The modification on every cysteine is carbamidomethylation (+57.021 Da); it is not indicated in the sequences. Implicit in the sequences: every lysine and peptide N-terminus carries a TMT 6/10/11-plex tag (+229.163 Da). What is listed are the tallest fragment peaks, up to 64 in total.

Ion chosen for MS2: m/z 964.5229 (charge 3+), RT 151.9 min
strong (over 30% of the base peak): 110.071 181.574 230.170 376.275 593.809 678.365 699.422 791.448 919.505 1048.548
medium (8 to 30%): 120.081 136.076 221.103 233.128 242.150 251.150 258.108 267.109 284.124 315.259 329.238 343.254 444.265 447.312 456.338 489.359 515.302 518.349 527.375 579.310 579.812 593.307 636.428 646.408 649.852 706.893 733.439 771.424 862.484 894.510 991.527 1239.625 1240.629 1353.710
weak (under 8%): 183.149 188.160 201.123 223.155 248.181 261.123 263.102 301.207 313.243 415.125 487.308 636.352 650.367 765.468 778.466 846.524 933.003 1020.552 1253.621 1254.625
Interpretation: VDAYIQEHLLQISEEEEFLK
Est. probability: 99%
Next best: none
Modifications: only the fixed ones
Precursor mass error: +3.4 ppm
Explained intensity: 64%
Backbone bonds with an ion: 15 of 19
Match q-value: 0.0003
Neutral mass: 2890.547 Da
Stretches of unproven order: L10-I12, S13-E15
Marked peaks:
- imm(H), 110.07
- imm(F), 120.08
- imm(Y), 136.08
- int. IS, 201.12
- int. HL-CO, 223.16
- cleaved tag, 230.17
- int. IQ, 242.15
- int. HL, 251.15
- int. QE, 258.11
- int. EH, 267.11
- b1, 329.24
- y1, 376.28
- b2, 444.27
- a3, 487.31
- y2, 489.36
- b3, 515.30
- b8 2+, 593.31
- b8 2+ isotope, 593.81
- y3, 636.43
- b9 2+, 649.85
- a4, 650.37
- b4, 678.37
- y4, 765.47
- b5, 791.45
- y5, 894.51
- b6, 919.51
- a7, 1020.55
- b7, 1048.55
- y8, 1239.63
- y8 isotope, 1240.63

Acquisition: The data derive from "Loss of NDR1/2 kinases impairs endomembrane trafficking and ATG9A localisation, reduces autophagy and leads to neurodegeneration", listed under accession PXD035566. Sample organism: Mus musculus. Sample conditions: strain: C57BL/6J background; material: hippocampus; time: postnatal day 20; extract: total proteome (phospho-enrichment flow-through), high-pH reversed-phase fraction; tmt mix: 5 control and 5 Ndr1/2 double knockout hippocampi; fraction: high-pH fraction 4. Cleavage enzyme: trypsin. Fragment spectra were generated by HCD and measured on Orbitrap Eclipse.